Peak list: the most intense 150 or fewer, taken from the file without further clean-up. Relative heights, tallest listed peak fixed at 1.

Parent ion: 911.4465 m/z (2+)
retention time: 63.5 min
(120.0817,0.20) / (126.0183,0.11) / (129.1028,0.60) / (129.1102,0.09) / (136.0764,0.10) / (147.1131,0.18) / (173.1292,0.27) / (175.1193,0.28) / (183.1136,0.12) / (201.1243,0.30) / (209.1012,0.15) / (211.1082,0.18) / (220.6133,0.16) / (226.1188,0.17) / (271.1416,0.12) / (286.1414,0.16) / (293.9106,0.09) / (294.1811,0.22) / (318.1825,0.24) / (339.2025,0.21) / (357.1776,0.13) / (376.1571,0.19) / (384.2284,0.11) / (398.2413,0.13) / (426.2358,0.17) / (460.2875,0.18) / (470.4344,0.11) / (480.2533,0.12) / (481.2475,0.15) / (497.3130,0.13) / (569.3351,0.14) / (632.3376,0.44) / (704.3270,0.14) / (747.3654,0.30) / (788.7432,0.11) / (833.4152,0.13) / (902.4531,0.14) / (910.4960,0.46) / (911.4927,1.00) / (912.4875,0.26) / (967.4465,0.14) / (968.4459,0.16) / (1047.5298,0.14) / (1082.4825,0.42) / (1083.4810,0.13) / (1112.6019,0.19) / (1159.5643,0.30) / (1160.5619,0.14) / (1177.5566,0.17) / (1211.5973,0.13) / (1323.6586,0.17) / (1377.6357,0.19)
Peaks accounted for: y(1)+ +R = 175.1193 | y(4)+ +LTA = 460.2875 | y(6)+ +GD = 632.3376 | y(7)+ +N[+0.9840] = 747.3654 | y(9)+ +GY = 967.4465 | y(10)+ +D = 1082.4825 | y(12)+ +LK = 1323.6586 | b(3)+ +EVG = 286.1414 | b(2)-H2O+ = 211.1082 | b(5)-H2O+ = 481.2475 | a(2)+ = 201.1243 | parent-H2O++ = 902.4531 | int. GVN = 271.1416 | int. GVNL = 384.2284 | Imm-Y = 136.0764 | y(9)+ isotope = 968.4459 | y(10)+ isotope = 1083.4810
Matches:
* EVGVNLKDGYN[+0.9840]GDLTAR (prob. 0.99)
Mods: deamidation on N11
Theoretical neutral mass: 1820.8905 Da
Mass error: -6.6 ppm
Intensity explained: 32%
Bond coverage: 8 of 16

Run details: The sample: organism: Clostridium kluyveri-dominated enrichment culture; material: cell pellet; medium: mineral medium. The protease here was trypsin. Instrument used: Q Exactive. Fragmentation used: HCD.